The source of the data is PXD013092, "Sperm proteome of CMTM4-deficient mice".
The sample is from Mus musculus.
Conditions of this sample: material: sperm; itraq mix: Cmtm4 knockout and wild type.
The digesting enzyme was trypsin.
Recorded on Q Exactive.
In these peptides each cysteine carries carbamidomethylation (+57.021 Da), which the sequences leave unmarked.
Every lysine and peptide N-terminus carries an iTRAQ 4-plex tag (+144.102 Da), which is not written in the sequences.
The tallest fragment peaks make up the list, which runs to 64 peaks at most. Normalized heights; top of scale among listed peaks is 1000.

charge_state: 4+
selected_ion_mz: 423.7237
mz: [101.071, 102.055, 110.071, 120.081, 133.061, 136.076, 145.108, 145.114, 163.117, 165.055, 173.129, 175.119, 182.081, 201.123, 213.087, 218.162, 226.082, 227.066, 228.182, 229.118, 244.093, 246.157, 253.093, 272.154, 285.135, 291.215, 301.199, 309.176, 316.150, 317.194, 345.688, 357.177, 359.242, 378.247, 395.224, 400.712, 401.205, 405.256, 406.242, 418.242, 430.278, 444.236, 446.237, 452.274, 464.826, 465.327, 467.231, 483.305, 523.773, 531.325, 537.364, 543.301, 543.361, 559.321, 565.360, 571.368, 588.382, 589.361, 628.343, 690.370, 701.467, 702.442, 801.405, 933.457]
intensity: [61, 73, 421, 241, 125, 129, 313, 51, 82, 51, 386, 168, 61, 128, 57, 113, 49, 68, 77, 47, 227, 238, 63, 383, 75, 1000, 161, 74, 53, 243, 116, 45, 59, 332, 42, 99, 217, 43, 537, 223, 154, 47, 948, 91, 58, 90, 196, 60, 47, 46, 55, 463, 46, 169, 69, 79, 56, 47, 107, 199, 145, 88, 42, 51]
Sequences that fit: {"TAELSLDQFHDK": "strong"}
Elemental formula: C69[13C]6H118N18[15N]2O24 | Calculated monoisotopic mass: 1690.8770 Da | Mass error: -6.7 ppm | Bond coverage: 10 of 11 | Protein match: Calnexin (Canx, P35564) | Residues: 172-183 | Protein's organism: Mus musculus | Measured neutral mass: 1690.866 Da
Peak identities:
- 101.071: imm. Q
- 102.055: imm. E
- 110.071: imm. H
- 120.081: imm. F
- 145.108: intact tag
- 173.129: int LS-28
- 201.123: int LS
- 218.162: a1
- 229.118: int LD
- 244.093: int DQ
- 246.157: b1
- 253.093: int HD
- 272.154: y3^2+
- 285.135: int FH
- 291.215: y1
- 316.150: int SLD
- 317.194: b2
- 345.688: y4^2+
- 357.177: int LDQ
- 400.712: y5-18^2+
- 401.205: y5-17^2+
- 406.242: y2
- 418.242: a3
- 446.237: b3
- 467.231: y6^2+
- 523.773: y7^2+
- 531.325: a4
- 543.301: y3
- 559.321: b4
- 628.343: b5-18
- 690.370: y4
- 801.405: y5-17
- 933.457: y6